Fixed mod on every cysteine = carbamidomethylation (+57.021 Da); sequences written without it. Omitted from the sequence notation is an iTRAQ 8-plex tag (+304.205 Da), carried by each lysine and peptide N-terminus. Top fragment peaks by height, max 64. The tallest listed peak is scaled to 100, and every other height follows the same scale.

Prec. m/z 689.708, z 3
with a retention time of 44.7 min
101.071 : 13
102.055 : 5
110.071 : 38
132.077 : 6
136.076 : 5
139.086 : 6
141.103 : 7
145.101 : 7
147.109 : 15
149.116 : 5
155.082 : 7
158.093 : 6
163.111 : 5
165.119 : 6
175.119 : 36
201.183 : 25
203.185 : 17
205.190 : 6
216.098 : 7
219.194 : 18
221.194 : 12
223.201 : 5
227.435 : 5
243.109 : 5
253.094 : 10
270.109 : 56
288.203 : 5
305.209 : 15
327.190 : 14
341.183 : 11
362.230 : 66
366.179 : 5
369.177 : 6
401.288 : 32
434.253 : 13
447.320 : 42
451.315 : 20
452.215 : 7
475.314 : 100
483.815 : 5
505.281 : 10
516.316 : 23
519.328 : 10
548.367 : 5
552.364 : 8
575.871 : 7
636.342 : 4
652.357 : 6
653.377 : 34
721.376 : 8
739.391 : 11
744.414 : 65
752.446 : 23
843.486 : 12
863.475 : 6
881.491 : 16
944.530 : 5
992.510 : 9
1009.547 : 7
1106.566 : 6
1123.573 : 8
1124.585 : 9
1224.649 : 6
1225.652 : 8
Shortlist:
* GLPGDVTNQEVHDLLR [99%]
Modifications: only the fixed ones | Bonds covered: 13 of 15 | Measured neutral mass: 2066.102 Da | Residues the ladder does not order: P3-D5
Peak identities: imm Q at 101.071, imm E at 102.055, imm H at 110.071, PG internal at 155.082, y1-17 at 158.093, y1 at 175.119, TN internal at 216.098, NQ internal at 243.109, HD internal at 253.094, PGD internal at 270.109, y2 at 288.203, y5^2 at 327.190, b1 at 362.230, EVH internal at 366.179, PGDV internal at 369.177, y3 at 401.288, a2 at 447.320, b2 at 475.314, y8^2 at 505.281, y4 at 516.316, y5-17 at 636.342, y5 at 653.377, b5 at 744.414, y6 at 752.446, b6 at 843.486, y7-18 at 863.475, y7 at 881.491, b7 at 944.530, y8-17 at 992.510, y8 at 1009.547, y9-17 at 1106.566, y9 at 1123.573, y9 iso1 at 1124.585, y10 at 1224.649, y10 iso1 at 1225.652

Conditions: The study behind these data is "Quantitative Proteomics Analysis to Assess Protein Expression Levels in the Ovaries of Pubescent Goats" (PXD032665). The sample was sourced from Capra hircus. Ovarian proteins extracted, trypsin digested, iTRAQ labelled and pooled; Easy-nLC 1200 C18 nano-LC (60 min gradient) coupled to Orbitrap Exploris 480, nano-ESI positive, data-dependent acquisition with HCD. Conditions of this sample: strain: Anhui white goat; material: ovary; itraq mix: prepubertal and pubertal ovaries. Peptides were generated by digestion with trypsin.